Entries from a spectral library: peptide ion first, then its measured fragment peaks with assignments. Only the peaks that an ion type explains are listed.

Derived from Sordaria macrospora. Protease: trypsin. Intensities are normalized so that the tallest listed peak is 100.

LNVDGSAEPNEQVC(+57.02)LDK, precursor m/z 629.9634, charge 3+
130.086 10 y1-17
133.042 3 immonium C(cam)
147.113 23 y1
159.077 2 int. SA
186.124 5 int. NV-28
200.139 7 a2
201.087 9 int. AE
211.108 22 b2-17
214.118 6 int. NV
226.080 4 int. NE-18
228.134 76 b2
244.093 7 int. NE
244.128 4 y2-18
246.126 4 int. C(+57.02)L-28
262.139 37 y2
274.120 3 int. C(+57.02)L
323.133 7 int. EPN-18
327.202 9 b3
329.143 4 int. NVD
331.122 3 int. DGSA
341.146 38 int. EPN
372.152 3 int. NEQ
375.224 23 y3
389.148 16 int. C(+57.02)LD
442.228 11 b4
469.202 19 int. PNEQ
488.214 4 int. VC(+57.02)LD
535.254 95 y4
543.249 14 y9-17(2+)
551.763 60 y9(2+)
568.272 22 b6-18
586.282 6 b6
634.324 81 y5
639.308 4 b7-18
640.294 11 b7-17
657.316 15 b7
744.363 8 y6-18
745.353 25 y6-17
762.385 37 y6
768.354 6 b8-18
786.362 20 b8
891.422 62 y7
988.440 11 y8-17
1005.463 53 y8
1084.510 4 y9-18
1102.519 100 y9
ID confidence: very high

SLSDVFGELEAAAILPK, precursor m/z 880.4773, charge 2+
129.102 14 y1-18
130.086 6 y1-17
147.112 17 y1
173.128 83 a2
183.113 3 b2-18
187.071 2 int. GE
187.108 4 int. DV-28
201.123 78 b2
203.066 13 int. SD
211.144 3 int. LP
214.116 2 int. AAA
215.102 3 int. DV
219.149 6 int. VF-28
226.155 12 y2-18
227.176 5 int. IL
244.165 86 y2
247.142 3 int. VF
288.155 11 b3
302.135 31 int. SDV
327.203 7 int. AAAI
334.139 5 int. FGE
343.160 4 int. EAAA
357.249 52 y3
385.171 47 b4-18
403.182 75 b4
449.201 3 int. SDVF
470.333 17 y4
474.254 36 a5
484.240 32 b5-18
502.248 24 b5
541.372 22 y5
612.402 13 y6
631.305 9 b6-18
649.313 3 b6
683.443 19 y7
812.485 35 y8
817.361 4 b8-18
925.574 38 y9
1054.625 6 y10
1111.635 92 y11
1258.706 87 y12
1259.709 100 y12+i
ID confidence: very high

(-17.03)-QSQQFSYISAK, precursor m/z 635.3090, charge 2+
120.081 12 immonium F
129.102 13 y1-18
130.086 10 y1-17
136.075 13 immonium Y
159.075 2 int. SA
171.076 5 a2
181.060 2 b2-18
198.087 4 int. SQ-18
199.072 12 b2
201.123 2 y2-17
216.097 4 int. SQ
218.150 25 y2
223.107 2 int. SY-28
235.107 18 int. FS
251.102 8 int. SY
257.124 19 int. QQ
305.181 82 y3
309.119 80 b3-18
327.128 59 b3
344.156 27 int. SQQ
418.265 35 y4
437.174 3 b4-18
438.162 5 b4-17
455.187 41 b4
491.220 28 int. SQQF
581.327 34 y5
602.253 22 b5
650.347 4 y6-18
668.362 100 y6
671.273 11 b6-18
797.424 3 y7-18
815.429 86 y7
926.462 20 y8-17
943.497 25 y8
ID confidence: very high

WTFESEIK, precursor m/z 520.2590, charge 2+
84.045 2 immonium E-18
84.081 7 immonium K-17
86.097 14 immonium L/I
102.055 4 immonium E
120.081 13 immonium F
129.102 15 y1-18
130.086 12 y1-17
147.113 25 y1
159.091 100 immonium W
199.071 3 int. ES-18
217.081 7 int. ES
221.128 3 int. TF-28
231.113 5 int. TF-18
242.186 4 y2-18
249.123 7 int. TF
259.108 2 int. FE-18
260.140 12 a2
260.197 32 y2
270.125 6 b2-18
277.118 8 int. FE
288.133 11 b2
328.112 4 int. ESE-18
330.164 4 int. SEI
346.126 5 int. ESE
360.155 1 int. TFE-18
364.149 3 int. FES
371.228 4 y3-18
378.164 3 int. TFE
389.241 4 y3
417.190 1 b3-18
465.196 2 int. TFES
476.272 24 y4
493.191 6 int. FESE
511.746 3 prec-17(2+)
587.306 6 y5-18
605.316 17 y5
734.368 1 y6-18
752.383 46 y6
835.411 3 y7-18
853.432 32 y7
ID confidence: very high

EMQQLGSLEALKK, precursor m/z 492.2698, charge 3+
104.053 9 immonium M
117.066 7 int. GS-28
129.102 63 y1-18
130.086 16 y1-17
145.060 6 int. GS
147.113 32 y1
171.113 4 int. LG
173.128 10 int. SL-28
201.123 3 int. SL
233.095 31 a2
240.134 9 int. LGS-18
242.185 12 int. LK
243.080 38 b2-18
243.134 4 int. LE
257.125 26 int. QQ
257.198 8 y2-18
258.145 4 int. LGS
260.106 12 int. MQ
261.091 4 b2
275.208 34 y2
285.683 4 y5-18(2+)
314.171 8 int. LEA
351.231 13 y6(2+)
371.138 59 b3-18
388.166 16 int. MQQ
388.290 17 y3
389.152 3 b3
394.746 11 y7(2+)
401.204 5 int. SLEA
414.252 14 y8-18(2+)
423.257 55 y8(2+)
459.328 54 y4
470.793 11 y9-18(2+)
479.799 37 y9(2+)
499.195 15 b4-18
517.207 7 b4
543.829 9 y10(2+)
570.363 14 y5-18
588.372 69 y5
599.347 23 y11-17(2+)
612.283 4 b5-18
701.454 38 y6
788.486 33 y7
827.494 10 y8-18
845.510 100 y8
958.595 35 y9
1068.640 93 y10-18
1069.630 33 y10-17
ID confidence: very high